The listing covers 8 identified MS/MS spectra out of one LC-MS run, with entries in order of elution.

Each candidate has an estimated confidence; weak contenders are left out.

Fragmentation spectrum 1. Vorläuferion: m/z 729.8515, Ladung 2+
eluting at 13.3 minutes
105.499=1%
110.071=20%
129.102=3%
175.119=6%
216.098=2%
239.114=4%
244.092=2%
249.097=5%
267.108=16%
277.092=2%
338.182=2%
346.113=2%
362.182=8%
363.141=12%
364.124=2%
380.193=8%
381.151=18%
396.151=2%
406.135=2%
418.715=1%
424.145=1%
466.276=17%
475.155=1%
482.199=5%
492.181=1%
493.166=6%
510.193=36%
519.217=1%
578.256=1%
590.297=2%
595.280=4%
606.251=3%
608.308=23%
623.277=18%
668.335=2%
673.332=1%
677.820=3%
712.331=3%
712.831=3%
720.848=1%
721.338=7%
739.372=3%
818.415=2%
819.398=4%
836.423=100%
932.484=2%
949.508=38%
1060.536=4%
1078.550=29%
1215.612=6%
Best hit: NEHELPASDKYR
Reliability: 0.99
Chemical formula: C62H95N19O22
Intensity explained: 94%
Interpreted peaks:
105.499=1% (unknown)
110.071=20% (imm. H)
129.102=3% (unknown)
175.119=6% (y1)
216.098=2% (a2)
239.114=4% (internal EH-CO)
244.092=2% (b2)
249.097=5% (internal EH-H2O)
267.108=16% (internal EH)
277.092=2% (unknown)
338.182=2% (y2)
346.113=2% (unknown)
362.182=8% (internal HEL-H2O)
363.141=12% (b3-H2O)
364.124=2% (b3-NH3)
380.193=8% (internal HEL)
381.151=18% (b3)
396.151=2% (internal EHE)
406.135=2% (unknown)
418.715=1% (y7^2)
424.145=1% (unknown)
466.276=17% (y3)
475.155=1% (unknown)
482.199=5% (a4)
492.181=1% (b4-H2O)
493.166=6% (b4-NH3)
510.193=36% (b4)
519.217=1% (unknown)
578.256=1% (unknown)
590.297=2% (unknown)
595.280=4% (a5)
606.251=3% (b5-NH3)
608.308=23% (y10^2)
623.277=18% (b5)
668.335=2% (y5)
673.332=1% (unknown)
677.820=3% (unknown)
712.331=3% (unknown)
712.831=3% (unknown)
720.848=1% (precursor-H2O^2)
721.338=7% (precursor-NH3^2)
739.372=3% (y6)
818.415=2% (y7-H2O)
819.398=4% (y7-NH3)
836.423=100% (y7)
932.484=2% (y8-NH3)
949.508=38% (y8)
1060.536=4% (y9-H2O)
1078.550=29% (y9)
1215.612=6% (y10)

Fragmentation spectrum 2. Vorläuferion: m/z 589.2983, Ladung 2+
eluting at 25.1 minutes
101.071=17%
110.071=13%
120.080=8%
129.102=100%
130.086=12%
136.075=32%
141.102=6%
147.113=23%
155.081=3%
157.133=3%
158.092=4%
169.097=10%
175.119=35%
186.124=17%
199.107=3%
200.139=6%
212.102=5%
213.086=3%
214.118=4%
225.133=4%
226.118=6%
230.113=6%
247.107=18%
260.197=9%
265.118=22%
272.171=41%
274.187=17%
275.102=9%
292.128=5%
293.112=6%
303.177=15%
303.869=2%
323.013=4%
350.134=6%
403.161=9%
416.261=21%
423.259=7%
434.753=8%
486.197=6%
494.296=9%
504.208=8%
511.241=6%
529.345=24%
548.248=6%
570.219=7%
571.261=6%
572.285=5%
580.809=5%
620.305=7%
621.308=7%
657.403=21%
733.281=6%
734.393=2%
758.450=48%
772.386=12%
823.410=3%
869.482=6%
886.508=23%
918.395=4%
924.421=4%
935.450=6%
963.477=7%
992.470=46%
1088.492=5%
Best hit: GKGYYDAYLK
Reliability: 0.99
Chemical formula: C56H80N12O16
Intensity explained: 38%
Interpreted peaks:
101.071=17% (unknown)
110.071=13% (unknown)
120.080=8% (unknown)
129.102=100% (y1-H2O)
130.086=12% (y1-NH3)
136.075=32% (imm. Y)
141.102=6% (unknown)
147.113=23% (y1)
155.081=3% (unknown)
157.133=3% (unknown)
158.092=4% (unknown)
169.097=10% (b2-NH3)
175.119=35% (unknown)
186.124=17% (b2)
199.107=3% (unknown)
200.139=6% (unknown)
212.102=5% (unknown)
213.086=3% (unknown)
214.118=4% (unknown)
225.133=4% (b3-H2O)
226.118=6% (b3-NH3)
230.113=6% (unknown)
247.107=18% (unknown)
260.197=9% (y2)
265.118=22% (unknown)
272.171=41% (unknown)
274.187=17% (unknown)
275.102=9% (unknown)
292.128=5% (unknown)
293.112=6% (unknown)
303.177=15% (unknown)
303.869=2% (unknown)
323.013=4% (unknown)
350.134=6% (internal YDA)
403.161=9% (unknown)
416.261=21% (unknown)
423.259=7% (y3)
434.753=8% (unknown)
486.197=6% (unknown)
494.296=9% (y4)
504.208=8% (unknown)
511.241=6% (unknown)
529.345=24% (unknown)
548.248=6% (unknown)
570.219=7% (unknown)
571.261=6% (unknown)
572.285=5% (unknown)
580.809=5% (unknown)
620.305=7% (unknown)
621.308=7% (unknown)
657.403=21% (unknown)
733.281=6% (unknown)
734.393=2% (unknown)
758.450=48% (unknown)
772.386=12% (y6)
823.410=3% (unknown)
869.482=6% (unknown)
886.508=23% (unknown)
918.395=4% (b8)
924.421=4% (unknown)
935.450=6% (y7)
963.477=7% (unknown)
992.470=46% (y8)
1088.492=5% (unknown)

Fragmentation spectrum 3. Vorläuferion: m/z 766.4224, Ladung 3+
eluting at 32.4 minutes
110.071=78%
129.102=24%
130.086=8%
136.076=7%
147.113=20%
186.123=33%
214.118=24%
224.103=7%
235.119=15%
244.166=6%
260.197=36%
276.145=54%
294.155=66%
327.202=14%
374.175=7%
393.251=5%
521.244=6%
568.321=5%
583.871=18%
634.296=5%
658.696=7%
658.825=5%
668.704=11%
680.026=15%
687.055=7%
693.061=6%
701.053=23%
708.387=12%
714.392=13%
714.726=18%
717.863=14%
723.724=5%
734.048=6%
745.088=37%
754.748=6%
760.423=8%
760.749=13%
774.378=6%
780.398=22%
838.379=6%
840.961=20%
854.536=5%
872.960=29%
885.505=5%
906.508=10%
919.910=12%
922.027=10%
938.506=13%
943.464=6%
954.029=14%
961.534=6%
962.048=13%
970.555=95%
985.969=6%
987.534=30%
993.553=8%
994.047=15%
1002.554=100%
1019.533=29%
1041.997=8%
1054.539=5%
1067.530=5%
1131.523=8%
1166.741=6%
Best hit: GVHPHIVEM(ox)DRRPGIIVDLK
Reliability: 0.90
Chemical formula: C101H169N31O28S
Intensity explained: 63%
Interpreted peaks:
110.071=78% (imm. H)
129.102=24% (a2)
130.086=8% (y1-NH3)
136.076=7% (unknown)
147.113=20% (y1)
186.123=33% (unknown)
214.118=24% (unknown)
224.103=7% (unknown)
235.119=15% (internal HP)
244.166=6% (unknown)
260.197=36% (y2)
276.145=54% (b3-H2O)
294.155=66% (b3)
327.202=14% (unknown)
374.175=7% (unknown)
393.251=5% (unknown)
521.244=6% (unknown)
568.321=5% (unknown)
583.871=18% (y10^2)
634.296=5% (unknown)
658.696=7% (unknown)
658.825=5% (unknown)
668.704=11% (y17^3)
680.026=15% (unknown)
687.055=7% (unknown)
693.061=6% (unknown)
701.053=23% (unknown)
708.387=12% (unknown)
714.392=13% (y18^3)
714.726=18% (y18^3 M+1)
717.863=14% (unknown)
723.724=5% (unknown)
734.048=6% (unknown)
745.088=37% (precursor-CH4SO^3)
754.748=6% (unknown)
760.423=8% (precursor-H2O^3)
760.749=13% (precursor-NH3^3)
774.378=6% (unknown)
780.398=22% (unknown)
838.379=6% (unknown)
840.961=20% (unknown)
854.536=5% (y8)
872.960=29% (unknown)
885.505=5% (y15^2)
906.508=10% (unknown)
919.910=12% (unknown)
922.027=10% (y16-CH4SO^2)
938.506=13% (unknown)
943.464=6% (unknown)
954.029=14% (y16^2)
961.534=6% (unknown)
962.048=13% (unknown)
970.555=95% (y17-CH4SO^2)
985.969=6% (unknown)
987.534=30% (unknown)
993.553=8% (y17-H2O^2)
994.047=15% (y17-NH3^2)
1002.554=100% (y17^2)
1019.533=29% (b18^2)
1041.997=8% (unknown)
1054.539=5% (unknown)
1067.530=5% (b10-CH4SO)
1131.523=8% (b10)
1166.741=6% (y10)

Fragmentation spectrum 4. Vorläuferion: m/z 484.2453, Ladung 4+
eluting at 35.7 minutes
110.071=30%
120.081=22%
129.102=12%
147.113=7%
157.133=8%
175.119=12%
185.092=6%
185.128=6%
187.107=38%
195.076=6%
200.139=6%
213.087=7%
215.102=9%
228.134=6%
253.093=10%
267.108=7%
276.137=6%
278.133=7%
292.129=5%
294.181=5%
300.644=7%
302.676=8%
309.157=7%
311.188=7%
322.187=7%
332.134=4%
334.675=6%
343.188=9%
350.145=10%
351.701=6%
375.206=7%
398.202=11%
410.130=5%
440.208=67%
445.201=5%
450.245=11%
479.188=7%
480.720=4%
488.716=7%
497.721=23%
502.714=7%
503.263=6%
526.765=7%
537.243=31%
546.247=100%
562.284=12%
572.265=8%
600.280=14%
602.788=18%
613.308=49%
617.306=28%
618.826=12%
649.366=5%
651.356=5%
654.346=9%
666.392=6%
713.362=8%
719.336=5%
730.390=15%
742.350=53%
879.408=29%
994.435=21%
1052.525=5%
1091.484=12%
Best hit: M(ox)KVQNLLPDHEYQFR
Reliability: 0.99
Chemical formula: C86H132N24O25S
Intensity explained: 73%
Interpreted peaks:
110.071=30% (imm. H)
120.081=22% (imm. F)
129.102=12% (unknown)
147.113=7% (unknown)
157.133=8% (unknown)
175.119=12% (y1)
185.092=6% (internal PD-CO)
185.128=6% (unknown)
187.107=38% (unknown)
195.076=6% (unknown)
200.139=6% (internal VQ-CO)
213.087=7% (internal PD)
215.102=9% (unknown)
228.134=6% (internal VQ)
253.093=10% (internal DH)
267.108=7% (internal HE)
276.137=6% (b2)
278.133=7% (unknown)
292.129=5% (internal YQ)
294.181=5% (unknown)
300.644=7% (b5-NH3^2)
302.676=8% (unknown)
309.157=7% (b5^2)
311.188=7% (unknown)
322.187=7% (y2)
332.134=4% (unknown)
334.675=6% (unknown)
343.188=9% (unknown)
350.145=10% (internal PDH)
351.701=6% (unknown)
375.206=7% (b3)
398.202=11% (unknown)
410.130=5% (unknown)
440.208=67% (y6^2)
445.201=5% (unknown)
450.245=11% (y3)
479.188=7% (internal PDHE)
480.720=4% (unknown)
488.716=7% (y7-H2O^2)
497.721=23% (y7^2)
502.714=7% (unknown)
503.263=6% (b4)
526.765=7% (unknown)
537.243=31% (y8-H2O^2)
546.247=100% (y8^2)
562.284=12% (unknown)
572.265=8% (unknown)
600.280=14% (b5-NH3)
602.788=18% (y9^2)
613.308=49% (y4)
617.306=28% (b5)
618.826=12% (unknown)
649.366=5% (unknown)
651.356=5% (unknown)
654.346=9% (unknown)
666.392=6% (b6-CH4SO)
713.362=8% (b6-NH3)
719.336=5% (unknown)
730.390=15% (b6)
742.350=53% (y5)
879.408=29% (y6)
994.435=21% (y7)
1052.525=5% (unknown)
1091.484=12% (y8)

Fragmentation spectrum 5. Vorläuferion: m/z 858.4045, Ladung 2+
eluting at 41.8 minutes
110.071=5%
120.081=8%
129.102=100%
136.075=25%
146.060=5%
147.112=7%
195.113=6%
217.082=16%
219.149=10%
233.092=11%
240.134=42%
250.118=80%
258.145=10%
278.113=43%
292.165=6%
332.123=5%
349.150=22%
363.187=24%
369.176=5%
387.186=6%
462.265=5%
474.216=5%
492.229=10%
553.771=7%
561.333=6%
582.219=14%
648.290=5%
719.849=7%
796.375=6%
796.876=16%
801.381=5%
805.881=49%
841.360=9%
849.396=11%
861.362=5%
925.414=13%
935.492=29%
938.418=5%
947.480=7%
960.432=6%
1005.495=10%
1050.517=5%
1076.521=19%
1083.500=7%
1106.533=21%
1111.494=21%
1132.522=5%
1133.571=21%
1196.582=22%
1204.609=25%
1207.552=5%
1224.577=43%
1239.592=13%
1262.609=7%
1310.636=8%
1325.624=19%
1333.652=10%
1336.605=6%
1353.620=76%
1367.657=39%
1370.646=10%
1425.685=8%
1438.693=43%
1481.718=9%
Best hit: NYAGAYREWLEKES
Reliability: 0.99
Chemical formula: C77H110N20O25
Intensity explained: 64%
Interpreted peaks:
110.071=5% (unknown)
120.081=8% (unknown)
129.102=100% (unknown)
136.075=25% (imm. Y)
146.060=5% (unknown)
147.112=7% (unknown)
195.113=6% (unknown)
217.082=16% (y2-H2O)
219.149=10% (unknown)
233.092=11% (unknown)
240.134=42% (internal EK-H2O)
250.118=80% (a2)
258.145=10% (internal EK)
278.113=43% (b2)
292.165=6% (unknown)
332.123=5% (b3-NH3)
349.150=22% (b3)
363.187=24% (y3)
369.176=5% (internal EKE-H2O)
387.186=6% (internal EKE)
462.265=5% (unknown)
474.216=5% (y4-H2O)
492.229=10% (y4)
553.771=7% (unknown)
561.333=6% (unknown)
582.219=14% (unknown)
648.290=5% (unknown)
719.849=7% (y12^2)
796.375=6% (b7)
796.876=16% (b13-H2O^2)
801.381=5% (y13^2)
805.881=49% (b13^2)
841.360=9% (unknown)
849.396=11% (precursor-H2O^2)
861.362=5% (unknown)
925.414=13% (b8)
935.492=29% (unknown)
938.418=5% (unknown)
947.480=7% (unknown)
960.432=6% (unknown)
1005.495=10% (unknown)
1050.517=5% (unknown)
1076.521=19% (unknown)
1083.500=7% (a9)
1106.533=21% (unknown)
1111.494=21% (b9)
1132.522=5% (unknown)
1133.571=21% (unknown)
1196.582=22% (a10)
1204.609=25% (unknown)
1207.552=5% (b10-NH3)
1224.577=43% (b10)
1239.592=13% (y9)
1262.609=7% (unknown)
1310.636=8% (y10)
1325.624=19% (a11)
1333.652=10% (unknown)
1336.605=6% (b11-NH3)
1353.620=76% (b11)
1367.657=39% (y11)
1370.646=10% (unknown)
1425.685=8% (unknown)
1438.693=43% (y12)
1481.718=9% (b12)

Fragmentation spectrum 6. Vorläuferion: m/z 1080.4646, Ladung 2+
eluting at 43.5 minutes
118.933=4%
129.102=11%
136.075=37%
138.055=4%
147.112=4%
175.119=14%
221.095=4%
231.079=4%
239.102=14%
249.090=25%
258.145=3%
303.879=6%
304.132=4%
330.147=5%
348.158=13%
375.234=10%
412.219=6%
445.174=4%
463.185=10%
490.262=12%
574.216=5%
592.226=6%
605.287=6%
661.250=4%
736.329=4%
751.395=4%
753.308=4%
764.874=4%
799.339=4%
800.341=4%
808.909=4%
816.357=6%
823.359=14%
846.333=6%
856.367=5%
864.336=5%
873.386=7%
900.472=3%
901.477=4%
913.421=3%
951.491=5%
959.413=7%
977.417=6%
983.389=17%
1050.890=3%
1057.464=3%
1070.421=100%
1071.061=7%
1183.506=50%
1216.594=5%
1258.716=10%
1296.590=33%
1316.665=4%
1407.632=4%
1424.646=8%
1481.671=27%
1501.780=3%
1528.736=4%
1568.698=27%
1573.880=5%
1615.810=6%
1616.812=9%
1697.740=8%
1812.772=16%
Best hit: M(ox)TVDESGQLISC(cam)SMDDTVR
Reliability: 0.99
Chemical formula: C84H142N24O36S3
Intensity explained: 70%
Interpreted peaks:
118.933=4% (unknown)
129.102=11% (unknown)
136.075=37% (unknown)
138.055=4% (unknown)
147.112=4% (unknown)
175.119=14% (y1)
221.095=4% (a2)
231.079=4% (b2-H2O)
239.102=14% (unknown)
249.090=25% (b2)
258.145=3% (unknown)
303.879=6% (unknown)
304.132=4% (unknown)
330.147=5% (b3-H2O)
348.158=13% (b3)
375.234=10% (y3)
412.219=6% (unknown)
445.174=4% (b4-H2O)
463.185=10% (b4)
490.262=12% (y4)
574.216=5% (b5-H2O)
592.226=6% (b5)
605.287=6% (y5)
661.250=4% (b6-H2O)
736.329=4% (y6)
751.395=4% (unknown)
753.308=4% (unknown)
764.874=4% (unknown)
799.339=4% (unknown)
800.341=4% (b8-CH4SO)
808.909=4% (unknown)
816.357=6% (unknown)
823.359=14% (y7)
846.333=6% (b8-H2O)
856.367=5% (unknown)
864.336=5% (b8)
873.386=7% (unknown)
900.472=3% (unknown)
901.477=4% (unknown)
913.421=3% (b9-CH4SO)
951.491=5% (unknown)
959.413=7% (b9-H2O)
977.417=6% (b9)
983.389=17% (y8)
1050.890=3% (unknown)
1057.464=3% (unknown)
1070.421=100% (y9)
1071.061=7% (unknown)
1183.506=50% (y10)
1216.594=5% (unknown)
1258.716=10% (unknown)
1296.590=33% (y11)
1316.665=4% (unknown)
1407.632=4% (y12-NH3)
1424.646=8% (y12)
1481.671=27% (y13)
1501.780=3% (unknown)
1528.736=4% (unknown)
1568.698=27% (y14)
1573.880=5% (unknown)
1615.810=6% (unknown)
1616.812=9% (unknown)
1697.740=8% (y15)
1812.772=16% (y16)

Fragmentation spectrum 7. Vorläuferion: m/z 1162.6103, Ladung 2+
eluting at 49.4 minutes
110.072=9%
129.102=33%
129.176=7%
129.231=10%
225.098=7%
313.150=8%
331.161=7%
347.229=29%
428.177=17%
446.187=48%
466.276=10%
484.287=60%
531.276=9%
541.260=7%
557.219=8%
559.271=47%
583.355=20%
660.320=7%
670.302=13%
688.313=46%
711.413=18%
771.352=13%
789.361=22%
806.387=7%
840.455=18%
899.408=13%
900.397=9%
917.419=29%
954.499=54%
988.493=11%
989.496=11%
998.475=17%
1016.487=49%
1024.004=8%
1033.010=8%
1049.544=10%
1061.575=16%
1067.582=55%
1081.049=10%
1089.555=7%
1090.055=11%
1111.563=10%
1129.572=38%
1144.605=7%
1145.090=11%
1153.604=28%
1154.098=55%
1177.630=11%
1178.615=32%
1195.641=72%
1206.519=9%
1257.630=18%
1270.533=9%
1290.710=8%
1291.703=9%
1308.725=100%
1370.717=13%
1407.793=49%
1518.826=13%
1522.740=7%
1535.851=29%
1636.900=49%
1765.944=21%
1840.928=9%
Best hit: SDKDLETQVIQLNEQVHSLK
Reliability: 0.99
Chemical formula: C99H166N28O36
Intensity explained: 94%
Interpreted peaks:
110.072=9% (imm. H)
129.102=33% (y1-H2O)
129.176=7% (unknown)
129.231=10% (unknown)
225.098=7% (internal HS)
313.150=8% (b3-H2O)
331.161=7% (b3)
347.229=29% (y3)
428.177=17% (b4-H2O)
446.187=48% (b4)
466.276=10% (y4-H2O)
484.287=60% (y4)
531.276=9% (a5)
541.260=7% (b5-H2O)
557.219=8% (unknown)
559.271=47% (b5)
583.355=20% (y5)
660.320=7% (a6)
670.302=13% (b6-H2O)
688.313=46% (b6)
711.413=18% (y6)
771.352=13% (b7-H2O)
789.361=22% (b7)
806.387=7% (unknown)
840.455=18% (y7)
899.408=13% (b8-H2O)
900.397=9% (b8-NH3)
917.419=29% (b8)
954.499=54% (y8)
988.493=11% (a9)
989.496=11% (b17^2)
998.475=17% (b9-H2O)
1016.487=49% (b9)
1024.004=8% (b18-H2O^2)
1033.010=8% (b18^2)
1049.544=10% (unknown)
1061.575=16% (y18^2)
1067.582=55% (y9)
1081.049=10% (b19-NH3^2)
1089.555=7% (b19^2)
1090.055=11% (b19^2 M+1)
1111.563=10% (b10-H2O)
1129.572=38% (b10)
1144.605=7% (unknown)
1145.090=11% (unknown)
1153.604=28% (precursor-H2O^2)
1154.098=55% (precursor-NH3^2)
1177.630=11% (y10-H2O)
1178.615=32% (y10-NH3)
1195.641=72% (y10)
1206.519=9% (unknown)
1257.630=18% (b11)
1270.533=9% (unknown)
1290.710=8% (y11-H2O)
1291.703=9% (y11-NH3)
1308.725=100% (y11)
1370.717=13% (b12)
1407.793=49% (y12)
1518.826=13% (y13-NH3)
1522.740=7% (unknown)
1535.851=29% (y13)
1636.900=49% (y14)
1765.944=21% (y15)
1840.928=9% (b16)

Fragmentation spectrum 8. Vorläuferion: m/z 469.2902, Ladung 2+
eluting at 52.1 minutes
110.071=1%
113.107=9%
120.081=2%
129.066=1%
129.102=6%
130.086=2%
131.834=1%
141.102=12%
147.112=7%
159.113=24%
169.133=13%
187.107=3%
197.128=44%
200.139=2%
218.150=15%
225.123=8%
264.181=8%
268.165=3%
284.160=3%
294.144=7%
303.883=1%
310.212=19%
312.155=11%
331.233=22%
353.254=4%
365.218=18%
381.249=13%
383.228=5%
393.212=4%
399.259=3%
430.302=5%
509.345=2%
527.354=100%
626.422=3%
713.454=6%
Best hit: (pyro)-QLSVPVIAK
Reliability: 0.99
Chemical formula: C44H76N10O12
Intensity explained: 82%
Interpreted peaks:
110.071=1% (unknown)
113.107=9% (unknown)
120.081=2% (unknown)
129.066=1% (unknown)
129.102=6% (y1-H2O)
130.086=2% (y1-NH3)
131.834=1% (unknown)
141.102=12% (unknown)
147.112=7% (y1)
159.113=24% (internal SV-CO)
169.133=13% (unknown)
187.107=3% (internal SV)
197.128=44% (a2)
200.139=2% (y2-H2O)
218.150=15% (y2)
225.123=8% (b2)
264.181=8% (y5^2)
268.165=3% (unknown)
284.160=3% (a3)
294.144=7% (b3-H2O)
303.883=1% (unknown)
310.212=19% (internal PVI)
312.155=11% (b3)
331.233=22% (y3)
353.254=4% (unknown)
365.218=18% (unknown)
381.249=13% (internal PVIA)
383.228=5% (internal SVPV)
393.212=4% (b4-H2O)
399.259=3% (unknown)
430.302=5% (y4)
509.345=2% (unknown)
527.354=100% (y5)
626.422=3% (y6)
713.454=6% (y7)

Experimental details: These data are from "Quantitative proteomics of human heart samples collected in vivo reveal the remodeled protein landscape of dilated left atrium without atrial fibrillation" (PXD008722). Source organism: Homo sapiens. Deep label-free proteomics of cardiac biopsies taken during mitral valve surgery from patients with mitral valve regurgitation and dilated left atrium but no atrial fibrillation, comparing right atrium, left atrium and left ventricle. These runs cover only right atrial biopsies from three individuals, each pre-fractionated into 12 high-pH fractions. Recorded for this sample: material: right atrium biopsy; clinical group: mitral valve regurgitation; fraction: 1. Peptides were generated by digestion with trypsin. Spectra were acquired by HCD fragmentation; the instrument was Q Exactive.